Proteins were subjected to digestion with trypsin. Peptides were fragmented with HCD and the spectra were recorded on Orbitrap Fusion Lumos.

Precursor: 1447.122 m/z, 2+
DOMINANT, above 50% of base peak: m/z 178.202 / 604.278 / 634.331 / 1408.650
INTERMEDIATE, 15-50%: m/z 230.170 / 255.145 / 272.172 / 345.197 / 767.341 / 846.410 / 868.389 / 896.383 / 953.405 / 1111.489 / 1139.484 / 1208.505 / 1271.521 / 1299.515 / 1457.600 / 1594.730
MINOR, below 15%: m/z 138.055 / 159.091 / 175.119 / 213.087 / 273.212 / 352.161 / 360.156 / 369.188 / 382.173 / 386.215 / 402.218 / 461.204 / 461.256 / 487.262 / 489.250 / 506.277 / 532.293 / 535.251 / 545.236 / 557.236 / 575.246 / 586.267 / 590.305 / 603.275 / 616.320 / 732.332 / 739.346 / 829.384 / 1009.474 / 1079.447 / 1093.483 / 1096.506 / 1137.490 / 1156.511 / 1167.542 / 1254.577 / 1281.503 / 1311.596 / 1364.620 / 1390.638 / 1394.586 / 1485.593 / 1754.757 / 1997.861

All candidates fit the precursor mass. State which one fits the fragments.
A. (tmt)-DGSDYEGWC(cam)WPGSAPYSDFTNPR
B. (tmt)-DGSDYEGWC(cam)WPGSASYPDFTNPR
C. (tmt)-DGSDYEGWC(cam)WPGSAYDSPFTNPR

Candidate B, (tmt)-DGSDYEGWC(cam)WPGSASYPDFTNPR. Matched b and y ions: 23 for A, 25 for B and 23 for C.

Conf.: very strong, 99%
Identified fragments: 604.278 (b4), 634.331 (y5), 1408.650 (y13), 1299.515 (b9), 953.405 (b7), 896.383 (b6), 1111.489 (a8), 846.410 (y7), 1271.521 (a9), 1139.484 (b8), 767.341 (b5), 345.197 (b1), 868.389 (a6), 272.172 (y2), 1457.600 (a10), 230.170 (tag ion), 1594.730 (y14), 255.145 (y2-NH3), 1754.757 (y15), 1096.506 (y9), 1009.474 (y8), 739.346 (a5), 1311.596 (y12), 369.188 (y3-NH3), 1167.542 (y10), 1485.593 (b10), 1997.861 (y17), 489.250 (b3), 829.384 (y7-NH3), 1254.577 (y11), 1390.638 (y13-H2O), 175.119 (y1), 461.256 (a3), 575.246 (int PDFTN), 616.320 (y5-H2O), 487.262 (y4), 402.218 (b2), 586.267 (b4-H2O), 159.091 (Imm-W), 360.156 (int PDF), 213.087 (int PD), 386.215 (y3), 1281.503 (b9-H2O), 461.204 (int PDFT), 732.332 (y6-NH3)